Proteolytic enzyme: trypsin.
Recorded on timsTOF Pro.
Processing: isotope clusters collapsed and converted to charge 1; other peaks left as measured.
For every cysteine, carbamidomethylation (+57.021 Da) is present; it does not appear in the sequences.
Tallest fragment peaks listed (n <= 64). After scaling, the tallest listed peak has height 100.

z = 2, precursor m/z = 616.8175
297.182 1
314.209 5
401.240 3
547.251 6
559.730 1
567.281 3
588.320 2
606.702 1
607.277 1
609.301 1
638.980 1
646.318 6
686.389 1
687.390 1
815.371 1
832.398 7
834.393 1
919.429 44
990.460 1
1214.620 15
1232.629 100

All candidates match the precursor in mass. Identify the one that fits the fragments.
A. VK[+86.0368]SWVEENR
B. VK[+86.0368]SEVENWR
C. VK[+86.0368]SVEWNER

It is A, VK[+86.0368]SWVEENR. Matched fragment ions of the b and y series: 8 for A, 5 for B and 5 for C.

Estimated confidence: fairly high
Explained peaks: 297.182 b(2)-17, 314.209 b(2), 401.240 b(3), 547.251 y(4), 567.281 y(8)^2, 646.318 y(5), 686.389 b(5), 815.371 y(6)-17, 832.398 y(6), 919.429 y(7), 1232.629 prec